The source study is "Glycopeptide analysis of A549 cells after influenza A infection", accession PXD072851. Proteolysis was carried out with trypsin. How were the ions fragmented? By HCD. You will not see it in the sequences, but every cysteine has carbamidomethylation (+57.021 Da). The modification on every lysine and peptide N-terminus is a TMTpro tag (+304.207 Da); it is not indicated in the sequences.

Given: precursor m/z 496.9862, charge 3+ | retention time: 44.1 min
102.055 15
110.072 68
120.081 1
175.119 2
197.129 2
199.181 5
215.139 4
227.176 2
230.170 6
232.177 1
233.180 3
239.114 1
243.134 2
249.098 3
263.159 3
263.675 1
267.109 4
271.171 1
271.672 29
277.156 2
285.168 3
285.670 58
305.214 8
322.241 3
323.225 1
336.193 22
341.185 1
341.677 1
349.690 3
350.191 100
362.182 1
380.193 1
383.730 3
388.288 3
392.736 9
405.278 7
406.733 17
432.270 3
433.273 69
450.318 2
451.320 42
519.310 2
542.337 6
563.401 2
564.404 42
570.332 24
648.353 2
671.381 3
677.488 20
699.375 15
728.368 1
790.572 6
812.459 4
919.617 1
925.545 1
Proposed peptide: QHEIILK
Match probability: 0.99
Modified residues: only the fixed ones
Share of listed intensity explained: 83%
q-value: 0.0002
Neutral mass: 1487.937 Da
Assignments:
- 102.055: imm. E
- 110.072: imm. H
- 199.181: internal II-CO
- 215.139: internal EI-CO
- 227.176: internal II
- 239.114: internal HE-CO
- 243.134: internal EI
- 249.098: internal HE-H2O
- 267.109: internal HE
- 277.156: b2-NH3²⁺
- 285.670: b2²⁺
- 305.214: whole tag
- 341.185: b3-H2O²⁺
- 341.677: b3-NH3²⁺
- 350.191: b3²⁺
- 362.182: internal HEI-H2O
- 380.193: internal HEI
- 405.278: a1
- 406.733: b4²⁺
- 433.273: b1
- 451.320: y1
- 542.337: a2
- 564.404: y2
- 570.332: b2
- 671.381: a3
- 677.488: y3
- 699.375: b3
- 790.572: y4
- 812.459: b4
- 919.617: y5
- 925.545: b5